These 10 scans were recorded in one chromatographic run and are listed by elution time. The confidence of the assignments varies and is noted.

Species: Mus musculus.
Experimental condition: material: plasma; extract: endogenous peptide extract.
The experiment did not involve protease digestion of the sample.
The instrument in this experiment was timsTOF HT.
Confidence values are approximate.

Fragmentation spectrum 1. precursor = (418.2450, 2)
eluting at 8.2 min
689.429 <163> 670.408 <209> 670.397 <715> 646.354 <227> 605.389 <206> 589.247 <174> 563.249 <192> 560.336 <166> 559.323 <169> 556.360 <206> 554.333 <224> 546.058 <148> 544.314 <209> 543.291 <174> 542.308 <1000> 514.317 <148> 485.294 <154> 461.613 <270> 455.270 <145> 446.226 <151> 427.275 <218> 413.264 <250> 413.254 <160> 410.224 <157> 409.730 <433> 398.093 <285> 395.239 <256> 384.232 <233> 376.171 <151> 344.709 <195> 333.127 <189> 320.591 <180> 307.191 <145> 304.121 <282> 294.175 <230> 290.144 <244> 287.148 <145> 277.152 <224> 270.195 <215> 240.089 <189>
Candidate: GGIRASKF (confidence 0.50); else another sequence or form (confidence 0.50)
Peak assignments: 542.31 = b6+ | 670.40 = b7+ | 409.73 = precursor-NH3++ | 384.23 = b4+ | 277.15 = y2-NH3+ | 427.28 = a5+ | 455.27 = b5+

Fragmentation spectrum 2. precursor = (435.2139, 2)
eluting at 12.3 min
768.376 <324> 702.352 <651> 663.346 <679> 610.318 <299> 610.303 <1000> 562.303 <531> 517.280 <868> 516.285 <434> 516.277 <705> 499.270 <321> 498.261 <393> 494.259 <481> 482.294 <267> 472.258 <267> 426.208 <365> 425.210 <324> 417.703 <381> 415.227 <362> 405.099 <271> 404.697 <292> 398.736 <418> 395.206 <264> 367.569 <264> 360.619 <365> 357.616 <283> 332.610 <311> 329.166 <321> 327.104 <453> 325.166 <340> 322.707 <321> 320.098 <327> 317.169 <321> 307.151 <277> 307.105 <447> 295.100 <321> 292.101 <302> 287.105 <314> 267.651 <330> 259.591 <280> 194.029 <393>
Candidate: TGTKQFGM (confidence 0.85); else another sequence or form (confidence 0.15)
Peak assignments: 610.30 = y5+ | 516.28 = b5+ | 663.35 = b6+ | 702.35 = b7-H2O+ | 498.26 = b5-H2O+ | 426.21 = precursor-H2O++ | 415.23 = GTKQ internal | 768.38 = y7+

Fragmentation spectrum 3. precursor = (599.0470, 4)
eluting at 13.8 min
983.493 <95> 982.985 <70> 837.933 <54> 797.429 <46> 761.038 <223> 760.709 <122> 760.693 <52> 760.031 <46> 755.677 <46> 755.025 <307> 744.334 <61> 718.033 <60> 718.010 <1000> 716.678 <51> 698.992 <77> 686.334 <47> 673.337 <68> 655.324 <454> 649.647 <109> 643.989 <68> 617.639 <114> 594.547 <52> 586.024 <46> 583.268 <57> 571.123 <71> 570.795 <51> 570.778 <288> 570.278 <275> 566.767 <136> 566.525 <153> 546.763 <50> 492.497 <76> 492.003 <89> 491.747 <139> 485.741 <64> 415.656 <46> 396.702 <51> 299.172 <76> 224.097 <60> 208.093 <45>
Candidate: not identified

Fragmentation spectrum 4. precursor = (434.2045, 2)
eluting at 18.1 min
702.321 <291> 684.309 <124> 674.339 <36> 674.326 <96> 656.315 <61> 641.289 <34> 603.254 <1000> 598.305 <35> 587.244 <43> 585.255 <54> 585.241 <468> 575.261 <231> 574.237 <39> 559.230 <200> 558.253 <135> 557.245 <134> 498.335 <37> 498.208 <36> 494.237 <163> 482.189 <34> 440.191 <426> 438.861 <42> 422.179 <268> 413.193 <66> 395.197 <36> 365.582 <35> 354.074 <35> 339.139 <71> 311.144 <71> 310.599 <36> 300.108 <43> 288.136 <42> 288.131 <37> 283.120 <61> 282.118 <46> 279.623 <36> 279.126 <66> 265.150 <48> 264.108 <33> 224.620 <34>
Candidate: SGHGTYVF (confidence 0.90)
Peak assignments: 603.25 = b6+ | 585.24 = b6-H2O+ | 440.19 = b5+ | 702.32 = b7+ | 422.18 = b5-H2O+ | 684.31 = b7-H2O+ | 674.33 = a7+ | 339.14 = b4+ | 311.14 = a4+ | 265.15 = y2+ | 282.12 = b3+ | 264.11 = b3-H2O+

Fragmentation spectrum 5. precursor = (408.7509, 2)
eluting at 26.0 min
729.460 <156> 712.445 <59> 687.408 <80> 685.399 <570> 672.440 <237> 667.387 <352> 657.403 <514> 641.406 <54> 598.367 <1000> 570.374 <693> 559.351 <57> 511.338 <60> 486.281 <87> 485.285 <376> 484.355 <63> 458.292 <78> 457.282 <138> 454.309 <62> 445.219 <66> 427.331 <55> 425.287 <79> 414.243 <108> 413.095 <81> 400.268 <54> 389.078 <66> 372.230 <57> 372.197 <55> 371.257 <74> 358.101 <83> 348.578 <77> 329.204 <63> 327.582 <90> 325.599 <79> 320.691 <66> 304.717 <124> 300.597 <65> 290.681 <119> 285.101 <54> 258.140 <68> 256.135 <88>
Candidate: SGLRALSI (confidence 0.99)
Peak assignments: 598.37 = b6+ | 570.37 = a6+ | 685.40 = b7+ | 657.40 = a7+ | 485.29 = b5+ | 667.39 = b7-H2O+ | 672.44 = y6+ | 729.46 = y7+ | 290.68 = b6-H2O++ | 414.24 = b4+ | 258.14 = b3+ | 712.45 = y7-NH3+ | 559.35 = y5+

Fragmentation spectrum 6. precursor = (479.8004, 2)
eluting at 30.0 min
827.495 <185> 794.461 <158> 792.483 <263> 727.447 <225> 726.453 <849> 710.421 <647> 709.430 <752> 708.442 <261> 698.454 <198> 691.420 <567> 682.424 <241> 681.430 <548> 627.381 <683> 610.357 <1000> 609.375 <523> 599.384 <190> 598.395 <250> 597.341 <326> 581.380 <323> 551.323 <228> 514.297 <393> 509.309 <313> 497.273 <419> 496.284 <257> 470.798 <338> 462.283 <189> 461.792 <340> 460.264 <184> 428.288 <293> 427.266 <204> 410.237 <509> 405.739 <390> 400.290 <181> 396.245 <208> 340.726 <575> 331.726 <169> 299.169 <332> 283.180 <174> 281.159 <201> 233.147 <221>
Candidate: QGIKSIVTL (confidence 0.95)
Peak assignments: 610.36 = b6-NH3+ | 726.45 = b7+ | 709.43 = b7-NH3+ | 627.38 = b6+ | 609.38 = b6-H2O+ | 410.24 = b4-NH3+ | 497.27 = b5-NH3+ | 514.30 = b5+ | 405.74 = b8-NH3++ | 470.80 = precursor-H2O++ | 299.17 = b3+ | 428.29 = KSIV internal | 708.44 = b7-H2O+ | 496.28 = b5-H2O+ | 233.15 = y2+ | 427.27 = b4+ | 281.16 = b3-H2O+ | 698.45 = a7+ | 599.38 = a6+ | 827.50 = b8+

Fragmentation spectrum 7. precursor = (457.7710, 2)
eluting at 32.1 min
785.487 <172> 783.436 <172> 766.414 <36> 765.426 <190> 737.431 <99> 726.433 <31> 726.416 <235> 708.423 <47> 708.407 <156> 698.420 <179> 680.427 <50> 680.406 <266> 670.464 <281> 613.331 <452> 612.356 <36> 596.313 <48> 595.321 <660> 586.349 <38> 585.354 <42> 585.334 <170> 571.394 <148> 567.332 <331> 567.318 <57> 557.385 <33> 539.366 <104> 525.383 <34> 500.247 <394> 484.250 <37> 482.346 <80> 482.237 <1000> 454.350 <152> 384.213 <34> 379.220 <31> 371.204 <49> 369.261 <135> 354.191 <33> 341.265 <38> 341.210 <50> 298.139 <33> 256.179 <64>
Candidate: EDVRLIGL (confidence 0.99)
Peak assignments: 482.24 = b4-H2O+ | 595.32 = b5-H2O+ | 613.33 = b5+ | 500.25 = b4+ | 670.46 = y6+ | 726.42 = b6+ | 765.43 = b7-H2O+ | 698.42 = a6+ | 785.49 = y7+ | 783.44 = b7+ | 585.33 = a5+ | 708.41 = b6-H2O+ | 571.39 = y5+ | 369.26 = VRL internal | 482.35 = VRLI internal | 256.18 = VR internal | 371.20 = DVR internal | 766.41 = b7-NH3+

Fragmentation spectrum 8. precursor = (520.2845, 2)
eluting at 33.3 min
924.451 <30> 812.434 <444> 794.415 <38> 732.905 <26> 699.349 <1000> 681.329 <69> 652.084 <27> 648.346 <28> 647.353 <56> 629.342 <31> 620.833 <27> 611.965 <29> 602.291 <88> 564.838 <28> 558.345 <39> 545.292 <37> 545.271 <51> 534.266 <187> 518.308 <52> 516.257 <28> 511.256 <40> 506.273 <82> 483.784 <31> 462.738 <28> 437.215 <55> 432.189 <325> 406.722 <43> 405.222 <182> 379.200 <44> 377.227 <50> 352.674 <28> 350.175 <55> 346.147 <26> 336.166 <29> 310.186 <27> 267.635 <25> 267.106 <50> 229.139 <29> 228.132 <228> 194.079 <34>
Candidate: VQLPGLHEF (confidence 0.95)
Peak assignments: 699.35 = y6+ | 812.43 = y7+ | 432.19 = y3+ | 228.13 = b2+ | 534.27 = PGLHE internal | 405.22 = PGLH internal | 602.29 = y5+ | 681.33 = y6-H2O+ | 350.18 = y6++ | 437.22 = GLHE internal | 545.27 = y4+ | 267.11 = HE internal | 406.72 = y7++ | 794.42 = y7-H2O+

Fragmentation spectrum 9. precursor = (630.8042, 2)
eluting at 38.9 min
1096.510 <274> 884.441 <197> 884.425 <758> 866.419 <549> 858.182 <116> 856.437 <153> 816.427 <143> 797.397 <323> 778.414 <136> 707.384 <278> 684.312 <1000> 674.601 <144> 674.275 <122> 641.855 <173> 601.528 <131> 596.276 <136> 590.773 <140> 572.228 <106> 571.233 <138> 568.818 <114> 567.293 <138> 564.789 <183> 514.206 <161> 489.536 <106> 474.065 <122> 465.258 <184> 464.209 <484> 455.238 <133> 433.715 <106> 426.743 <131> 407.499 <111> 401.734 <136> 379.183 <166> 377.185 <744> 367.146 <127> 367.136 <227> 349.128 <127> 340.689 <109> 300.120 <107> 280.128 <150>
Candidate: DNHFGLISPNF (confidence 0.99)
Peak assignments: 684.31 = b6+ | 884.43 = b8+ | 377.19 = y3+ | 866.42 = b8-H2O+ | 464.21 = y4+ | 797.40 = b7+ | 367.14 = b3+ | 514.21 = b4+ | 856.44 = a8+ | 280.13 = y2+ | 571.23 = b5+ | 455.24 = HFGL internal | 349.13 = b3-H2O+ | 433.72 = b8-H2O++

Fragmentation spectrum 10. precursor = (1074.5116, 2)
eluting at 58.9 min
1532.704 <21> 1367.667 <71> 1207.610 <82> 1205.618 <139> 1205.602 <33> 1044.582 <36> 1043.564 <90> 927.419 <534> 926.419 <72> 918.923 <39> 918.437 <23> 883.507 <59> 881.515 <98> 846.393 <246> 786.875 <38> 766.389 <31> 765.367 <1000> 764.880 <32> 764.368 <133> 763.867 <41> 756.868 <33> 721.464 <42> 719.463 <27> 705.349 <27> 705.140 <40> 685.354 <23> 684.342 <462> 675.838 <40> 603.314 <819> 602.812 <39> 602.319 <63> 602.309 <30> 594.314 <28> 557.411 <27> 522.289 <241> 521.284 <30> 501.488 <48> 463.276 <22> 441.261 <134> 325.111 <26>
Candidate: not identified